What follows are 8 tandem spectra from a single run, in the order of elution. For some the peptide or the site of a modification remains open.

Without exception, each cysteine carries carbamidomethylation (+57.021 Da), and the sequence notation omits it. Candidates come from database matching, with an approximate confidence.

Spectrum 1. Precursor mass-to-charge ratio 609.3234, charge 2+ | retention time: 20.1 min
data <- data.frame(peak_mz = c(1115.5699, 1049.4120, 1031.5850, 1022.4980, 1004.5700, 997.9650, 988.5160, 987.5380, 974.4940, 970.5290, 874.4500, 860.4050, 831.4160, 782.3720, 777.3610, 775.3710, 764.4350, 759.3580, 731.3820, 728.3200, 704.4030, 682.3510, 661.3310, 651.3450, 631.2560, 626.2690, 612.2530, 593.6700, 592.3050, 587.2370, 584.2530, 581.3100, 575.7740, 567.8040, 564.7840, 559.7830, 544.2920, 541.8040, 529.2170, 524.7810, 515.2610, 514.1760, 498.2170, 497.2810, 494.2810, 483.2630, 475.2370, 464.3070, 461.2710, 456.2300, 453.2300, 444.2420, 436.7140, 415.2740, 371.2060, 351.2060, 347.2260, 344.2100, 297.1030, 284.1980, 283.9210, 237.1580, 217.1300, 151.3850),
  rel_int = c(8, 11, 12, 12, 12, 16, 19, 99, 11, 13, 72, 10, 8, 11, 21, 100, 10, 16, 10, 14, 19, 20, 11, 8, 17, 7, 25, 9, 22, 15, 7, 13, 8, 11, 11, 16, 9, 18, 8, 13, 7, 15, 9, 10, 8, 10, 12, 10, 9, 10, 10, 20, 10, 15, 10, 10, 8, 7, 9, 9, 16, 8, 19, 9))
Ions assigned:
- y(3) +TVK, 347.2260
- y(4) +N, 461.2710
- y(5) +M, 592.3050
- y(6) +S[Dehydrated], 661.3310
- y(7) +N, 775.3710
- y(8) +V, 874.4500
- y(9) +L, 987.5380
- y(10)(2+) +M, 559.7830
- y(4)-17, 444.2420
Top hit: VMLVNS[Dehydrated]MNTVK
Assignment confidence: high
Other contenders: none
PTMs: dehydration on S6; Calculated monoisotopic mass: 1216.6308 Da

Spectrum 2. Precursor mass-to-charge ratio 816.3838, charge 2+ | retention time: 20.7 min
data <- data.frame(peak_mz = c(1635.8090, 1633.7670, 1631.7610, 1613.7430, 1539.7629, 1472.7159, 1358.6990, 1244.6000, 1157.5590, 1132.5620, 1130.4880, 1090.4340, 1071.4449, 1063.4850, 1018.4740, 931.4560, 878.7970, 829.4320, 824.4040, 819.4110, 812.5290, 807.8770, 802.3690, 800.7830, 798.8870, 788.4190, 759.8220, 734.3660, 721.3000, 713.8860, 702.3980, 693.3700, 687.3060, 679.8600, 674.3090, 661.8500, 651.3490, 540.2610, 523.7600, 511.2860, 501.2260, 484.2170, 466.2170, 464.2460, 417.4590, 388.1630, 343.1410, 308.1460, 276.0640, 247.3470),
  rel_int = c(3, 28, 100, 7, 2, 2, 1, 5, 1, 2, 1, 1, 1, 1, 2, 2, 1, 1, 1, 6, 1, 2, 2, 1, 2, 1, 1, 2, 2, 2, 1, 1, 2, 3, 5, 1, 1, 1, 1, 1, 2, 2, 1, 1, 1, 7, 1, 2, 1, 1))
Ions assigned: no ion series assigned
Top hit: unidentified

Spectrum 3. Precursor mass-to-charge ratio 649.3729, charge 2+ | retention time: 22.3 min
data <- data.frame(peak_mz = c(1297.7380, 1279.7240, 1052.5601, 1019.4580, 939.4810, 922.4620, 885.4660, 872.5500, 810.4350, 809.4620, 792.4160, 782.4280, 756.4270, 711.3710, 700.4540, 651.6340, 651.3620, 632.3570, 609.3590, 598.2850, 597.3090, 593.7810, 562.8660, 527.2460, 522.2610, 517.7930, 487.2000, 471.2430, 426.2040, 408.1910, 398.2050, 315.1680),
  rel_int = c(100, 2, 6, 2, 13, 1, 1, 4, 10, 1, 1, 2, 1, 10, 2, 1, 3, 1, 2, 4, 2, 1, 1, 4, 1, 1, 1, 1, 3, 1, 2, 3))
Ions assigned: no ion series assigned
Top hit: not identified

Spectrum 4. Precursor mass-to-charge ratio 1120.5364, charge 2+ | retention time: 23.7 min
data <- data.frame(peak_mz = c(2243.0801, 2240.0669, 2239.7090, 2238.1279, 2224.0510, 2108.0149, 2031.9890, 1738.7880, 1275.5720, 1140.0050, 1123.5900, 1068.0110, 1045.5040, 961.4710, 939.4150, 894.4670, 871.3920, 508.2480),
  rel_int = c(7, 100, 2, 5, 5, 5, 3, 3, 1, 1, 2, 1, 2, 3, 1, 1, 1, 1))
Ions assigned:
- y(18), 2031.9890
- b(9), 961.4710
- b(12) +NEA, 1275.5720
- b(19), 2108.0149
- b(19)-18(2+), 1045.5040
- prec, 2240.0669
Top hit: AHYGGFTVQNEANKYQISVN
Assignment confidence: low
Other contenders: none

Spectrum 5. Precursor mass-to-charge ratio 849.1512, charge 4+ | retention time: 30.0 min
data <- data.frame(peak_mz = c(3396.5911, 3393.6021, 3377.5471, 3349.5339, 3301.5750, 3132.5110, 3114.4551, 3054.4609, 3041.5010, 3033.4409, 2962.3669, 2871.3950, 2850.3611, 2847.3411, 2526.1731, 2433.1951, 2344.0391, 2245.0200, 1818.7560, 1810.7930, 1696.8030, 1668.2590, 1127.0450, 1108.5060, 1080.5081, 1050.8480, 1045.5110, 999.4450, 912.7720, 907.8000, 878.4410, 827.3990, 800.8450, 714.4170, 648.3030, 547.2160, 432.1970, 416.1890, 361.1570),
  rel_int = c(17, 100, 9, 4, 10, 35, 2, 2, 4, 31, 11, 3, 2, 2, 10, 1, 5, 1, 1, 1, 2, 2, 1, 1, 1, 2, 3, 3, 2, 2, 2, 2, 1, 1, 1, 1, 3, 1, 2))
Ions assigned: no ion series assigned
Top hit: no confident match

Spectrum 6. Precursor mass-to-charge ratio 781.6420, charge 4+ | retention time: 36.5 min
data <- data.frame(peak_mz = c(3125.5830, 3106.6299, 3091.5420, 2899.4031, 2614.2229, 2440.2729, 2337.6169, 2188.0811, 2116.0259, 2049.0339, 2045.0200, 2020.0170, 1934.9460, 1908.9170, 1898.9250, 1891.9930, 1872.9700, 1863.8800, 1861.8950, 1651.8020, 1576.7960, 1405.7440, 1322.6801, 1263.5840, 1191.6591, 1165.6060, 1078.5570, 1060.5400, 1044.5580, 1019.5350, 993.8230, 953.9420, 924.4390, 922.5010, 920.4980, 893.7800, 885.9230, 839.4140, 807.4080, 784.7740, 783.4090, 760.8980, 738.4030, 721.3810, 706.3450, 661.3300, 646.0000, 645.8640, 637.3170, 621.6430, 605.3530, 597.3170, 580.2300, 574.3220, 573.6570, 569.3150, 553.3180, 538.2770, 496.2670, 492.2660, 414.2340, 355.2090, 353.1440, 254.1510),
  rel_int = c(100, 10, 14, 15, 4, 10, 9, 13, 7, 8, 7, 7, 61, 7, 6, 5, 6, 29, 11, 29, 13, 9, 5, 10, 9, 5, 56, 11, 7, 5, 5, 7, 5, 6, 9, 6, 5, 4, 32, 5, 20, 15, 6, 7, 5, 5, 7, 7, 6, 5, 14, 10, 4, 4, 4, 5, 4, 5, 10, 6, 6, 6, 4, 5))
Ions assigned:
- y(3) +AHK, 355.2090
- y(4) +H, 492.2660
- y(5) +L, 605.3530
- y(7) +SD, 807.4080
- y(8) +L, 920.4980
- y(9)(2+) +A, 496.2670
- y(10) +S, 1078.5570
- y(24)(2+), 1263.5840
- b(4), 414.2340
- b(12), 1191.6591
- b(13)(2+) +V, 645.8640
- b(14) +D, 1405.7440
- b(15)(2+) +D, 760.8980
- b(16) +M, 1651.8020
- b(18) +P[Oxidation]N[Ammonia-loss], 1861.8950
- y(10)-18, 1060.5400
- b(21)-17, 2116.0259
Top hit: KVADALTNAVAHVDDMP[Oxidation]N[Ammonia-loss]ALSALSDLHAHK
Assignment confidence: very low
Other contenders: KVADALTNAVAHVDDM[Oxidation]PN[Ammonia-loss]ALSALSDLHAHK (very low)
Positional isomers that this scan does not fully resolve.

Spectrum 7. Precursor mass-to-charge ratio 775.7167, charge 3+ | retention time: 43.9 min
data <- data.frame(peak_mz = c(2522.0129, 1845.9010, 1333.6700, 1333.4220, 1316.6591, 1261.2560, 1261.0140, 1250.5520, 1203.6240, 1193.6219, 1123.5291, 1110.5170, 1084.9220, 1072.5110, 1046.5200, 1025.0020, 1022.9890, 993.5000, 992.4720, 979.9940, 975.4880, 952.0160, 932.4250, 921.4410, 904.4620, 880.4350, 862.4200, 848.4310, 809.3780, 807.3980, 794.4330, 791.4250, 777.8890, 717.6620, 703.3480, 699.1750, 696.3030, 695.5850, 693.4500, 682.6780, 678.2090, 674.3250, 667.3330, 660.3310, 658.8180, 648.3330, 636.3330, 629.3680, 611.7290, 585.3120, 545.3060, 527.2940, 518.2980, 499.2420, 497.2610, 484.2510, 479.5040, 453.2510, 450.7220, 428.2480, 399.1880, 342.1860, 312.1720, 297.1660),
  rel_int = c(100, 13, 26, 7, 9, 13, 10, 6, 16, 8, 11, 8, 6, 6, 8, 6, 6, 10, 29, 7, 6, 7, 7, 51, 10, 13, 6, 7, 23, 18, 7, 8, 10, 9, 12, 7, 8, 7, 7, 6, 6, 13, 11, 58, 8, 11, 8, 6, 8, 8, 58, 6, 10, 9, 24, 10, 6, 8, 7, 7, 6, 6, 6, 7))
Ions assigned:
- y(5), 545.3060
- y(6) +D, 660.3310
- y(7) +F, 807.3980
- y(10) +MAN, 1123.5291
- y(12)(2+) +PL, 667.3330
- b(8), 921.4410
- b(9) +A, 992.4720
- b(12) +PLM, 1333.6700
- y(5)-18, 527.2940
- y(12)-17(2+), 658.8180
- b(10)-17, 1072.5110
- int PLM, 342.1860
- int DPSV, 399.1880
Top hit: M[Oxidation]LTATQ[Ammonia-loss]YIAPLMANFDPSVSR
Assignment confidence: very low
Other contenders: none

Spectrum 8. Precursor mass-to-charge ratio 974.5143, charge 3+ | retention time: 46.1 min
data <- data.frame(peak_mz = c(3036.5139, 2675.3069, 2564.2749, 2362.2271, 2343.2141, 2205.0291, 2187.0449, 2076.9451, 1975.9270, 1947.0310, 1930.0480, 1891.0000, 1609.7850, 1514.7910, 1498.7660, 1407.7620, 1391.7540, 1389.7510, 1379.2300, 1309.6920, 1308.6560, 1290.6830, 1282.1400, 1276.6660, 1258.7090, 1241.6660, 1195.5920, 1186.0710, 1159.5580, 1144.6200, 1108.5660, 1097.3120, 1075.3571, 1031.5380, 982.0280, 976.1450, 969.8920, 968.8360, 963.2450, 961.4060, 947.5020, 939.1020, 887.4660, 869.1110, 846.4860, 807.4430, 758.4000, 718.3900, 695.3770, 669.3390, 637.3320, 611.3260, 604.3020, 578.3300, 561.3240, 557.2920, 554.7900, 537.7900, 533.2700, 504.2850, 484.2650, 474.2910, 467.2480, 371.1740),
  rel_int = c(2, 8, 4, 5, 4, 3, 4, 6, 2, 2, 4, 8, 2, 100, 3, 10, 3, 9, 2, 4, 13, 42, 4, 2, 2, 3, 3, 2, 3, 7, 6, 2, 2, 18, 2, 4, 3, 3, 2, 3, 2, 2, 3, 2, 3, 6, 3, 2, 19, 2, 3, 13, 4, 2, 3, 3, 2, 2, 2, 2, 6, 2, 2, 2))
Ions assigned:
- y(4), 474.2910
- y(5) +S, 561.3240
- y(10), 1031.5380
- y(11) +L, 1144.6200
- y(14) +PCI, 1514.7910
- y(15)(2+) +V, 807.4430
- b(5), 504.2850
- b(10), 1108.5660
- b(10)(2+), 554.7900
- b(11)(2+) +L, 611.3260
- b(13) +SV, 1407.7620
- b(17), 1891.0000
- b(24)(2+), 1282.1400
- b(12)-18, 1290.6830
- b(13)-18, 1389.7510
- b(13)-18(2+), 695.3770
- b(22)-18, 2343.2141
- b(26)-18(2+), 1379.2300
- prec-17(3+), 968.8360
- int PCI, 371.1740
- int PCILGQ, 669.3390
Top hit: GLYGIKDDVFLSVPCILGQN[Deamidated]GISDLVK
Assignment confidence: high
Other contenders: none
PTMs: deamidation on N20; Calculated monoisotopic mass: 2920.5256 Da

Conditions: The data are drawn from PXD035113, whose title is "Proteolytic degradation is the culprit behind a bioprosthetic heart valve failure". Organism(s): Homo sapiens. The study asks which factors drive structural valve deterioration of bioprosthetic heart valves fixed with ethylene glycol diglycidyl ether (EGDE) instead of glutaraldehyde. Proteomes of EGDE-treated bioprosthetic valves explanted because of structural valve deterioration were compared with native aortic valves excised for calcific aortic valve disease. Leaflet tissue homogenised in T-PER with protease inhibitors, acetone precipitation, urea, DTT/iodoacetamide, trypsin digestion, C18 ZipTip desalting; nanoUHPLC C18 (Bruker Fifteen column), timsTOF Pro DDA-PASEF, positive mode. Proteolysis was carried out with trypsin.